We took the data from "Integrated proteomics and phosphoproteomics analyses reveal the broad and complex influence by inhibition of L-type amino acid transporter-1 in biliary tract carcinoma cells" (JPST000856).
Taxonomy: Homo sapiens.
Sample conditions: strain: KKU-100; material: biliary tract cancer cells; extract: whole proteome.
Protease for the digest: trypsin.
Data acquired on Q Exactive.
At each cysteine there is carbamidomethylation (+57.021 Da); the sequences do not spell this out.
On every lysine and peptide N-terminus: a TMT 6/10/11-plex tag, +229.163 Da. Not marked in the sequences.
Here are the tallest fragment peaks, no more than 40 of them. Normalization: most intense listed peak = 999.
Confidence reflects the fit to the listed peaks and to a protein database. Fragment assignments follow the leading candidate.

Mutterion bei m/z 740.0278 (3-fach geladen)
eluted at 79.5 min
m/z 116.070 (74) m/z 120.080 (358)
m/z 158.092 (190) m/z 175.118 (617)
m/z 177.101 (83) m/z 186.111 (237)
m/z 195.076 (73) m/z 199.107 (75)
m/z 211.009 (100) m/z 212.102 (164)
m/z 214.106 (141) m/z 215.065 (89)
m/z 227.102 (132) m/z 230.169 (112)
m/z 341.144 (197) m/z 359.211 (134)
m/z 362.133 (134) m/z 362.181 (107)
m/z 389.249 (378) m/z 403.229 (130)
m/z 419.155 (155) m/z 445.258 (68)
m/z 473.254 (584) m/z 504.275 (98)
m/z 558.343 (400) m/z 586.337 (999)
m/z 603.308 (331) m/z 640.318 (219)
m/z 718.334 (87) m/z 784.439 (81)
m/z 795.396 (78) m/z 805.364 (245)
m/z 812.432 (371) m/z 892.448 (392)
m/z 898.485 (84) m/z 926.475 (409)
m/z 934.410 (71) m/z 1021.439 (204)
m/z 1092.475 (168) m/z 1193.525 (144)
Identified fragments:
y1-NH3: 158.092
y1: 175.118
internal PE-CO: 199.107
internal PE: 227.102
intact tag: 230.169
internal PEN: 341.144
b1: 359.211
y3: 403.229
a2: 445.258
b2: 473.254
a3: 558.343
b3: 586.337
y5: 603.308
y6: 718.334
a5: 784.439
y7: 805.364
b5: 812.432
a6: 898.485
b6: 926.475
y8: 934.410
y9: 1021.439
y10: 1092.475
y11: 1193.525
Matches:
- ENLPENVTASESDAEVER (0.99)
PTMs: only the fixed ones
Formula: C88[13C]4H149N24[15N]O38
Mass error: +0.7 ppm
Explained intensity: 67%
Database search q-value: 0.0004
Source protein: NACHT, LRR and PYD domains-containing protein 2 (NLRP2, Q9NX02)
Position in protein: 660-677
Organism: Homo sapiens
Observed mass: 2217.062 Da
Order not shown by the fragments: P4-E5, A14-E15, V16-E17